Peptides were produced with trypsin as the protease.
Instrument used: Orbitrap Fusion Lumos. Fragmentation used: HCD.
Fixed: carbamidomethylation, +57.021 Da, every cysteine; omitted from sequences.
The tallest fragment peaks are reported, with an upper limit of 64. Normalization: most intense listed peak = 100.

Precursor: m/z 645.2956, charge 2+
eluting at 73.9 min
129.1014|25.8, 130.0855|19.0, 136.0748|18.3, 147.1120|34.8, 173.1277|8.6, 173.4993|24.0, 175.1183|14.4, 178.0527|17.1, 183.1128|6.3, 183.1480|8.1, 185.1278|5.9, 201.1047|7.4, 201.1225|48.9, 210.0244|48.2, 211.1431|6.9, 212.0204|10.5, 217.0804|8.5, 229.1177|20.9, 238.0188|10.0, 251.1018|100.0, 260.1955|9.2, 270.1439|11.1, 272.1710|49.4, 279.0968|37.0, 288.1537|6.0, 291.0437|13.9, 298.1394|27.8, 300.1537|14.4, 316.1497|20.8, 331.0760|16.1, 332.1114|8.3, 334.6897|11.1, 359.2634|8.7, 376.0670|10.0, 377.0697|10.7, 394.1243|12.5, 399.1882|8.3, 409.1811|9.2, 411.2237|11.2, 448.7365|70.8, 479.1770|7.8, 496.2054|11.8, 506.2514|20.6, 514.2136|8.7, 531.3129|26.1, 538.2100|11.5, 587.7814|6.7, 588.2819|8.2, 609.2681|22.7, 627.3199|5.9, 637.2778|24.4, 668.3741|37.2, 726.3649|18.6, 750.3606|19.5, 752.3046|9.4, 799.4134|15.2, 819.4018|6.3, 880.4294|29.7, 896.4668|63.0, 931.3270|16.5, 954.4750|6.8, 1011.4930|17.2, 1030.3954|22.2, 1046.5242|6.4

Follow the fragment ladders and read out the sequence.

The precursor appears at m/z 645.2956 with charge 2+; its neutral mass is 1288.577 Da.

y ladder (C-terminus first), start = water + proton (19.018):
y1 147.1120: +128.0942 = K
y2 260.1955: +113.0835 = L/I
y3 359.2634: +99.0679 = V
y5 531.3129: +172.0495 = a gap consistent with D + G
y6 668.3741: +137.0612 = H
y7 799.4134: +131.0393 = M
y8 896.4668: +97.0534 = P
y9 1011.4930: +115.0262 = D
Gap between the last y ion and the whole peptide (MH+): 278.09 = a gap consistent with D + Y, or F + M, or M + M(+15.99)

b ions in order from the N-terminus, measured from a proton (1.007):
b2 279.0968: +278.0895 = a gap consistent with D + Y, or F + M, or M + M(+15.99)
b3 394.1243: +115.0275 = D
b ion 931.3270: +537.2027 = residues not identified by this step
b ion 1030.3954: +99.0684 = V
Last b ion to MH+ minus water: 241.18 = a gap consistent with K + L/I

From these steps alone: [278.0895 Da]DPMH[172.0495 Da]VLK. L is written for L/I.

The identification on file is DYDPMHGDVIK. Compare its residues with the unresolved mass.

DY weighs 278.090, for the gap of 278.0895.
GD weighs 172.048, for the gap of 172.0495.
Its calculated mass is 1288.576 Da, and the precursor gives 1288.577.

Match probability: 0.99
Peak labels:
- 147.1120: y1
- 260.1955: y2
- 359.2634: y3
- 531.3129: y5
- 668.3741: y6
- 334.6897: y6^2
- 799.4134: y7
- 896.4668: y8
- 448.7365: y8^2
- 1011.4930: y9
- 506.2514: y9^2
- 587.7814: y10^2
- 279.0968: b2
- 394.1243: b3
- 931.3270: b8
- 1030.3954: b9
- 129.1014: y1-H2O
- 130.0855: y1-NH3
- 251.1018: a2
- 409.1811: internal HGDV
- 538.2100: internal PMHGD
- 637.2778: internal PMHGDV
- 136.0748: imm(Y)
- 588.2819: y10^2 13C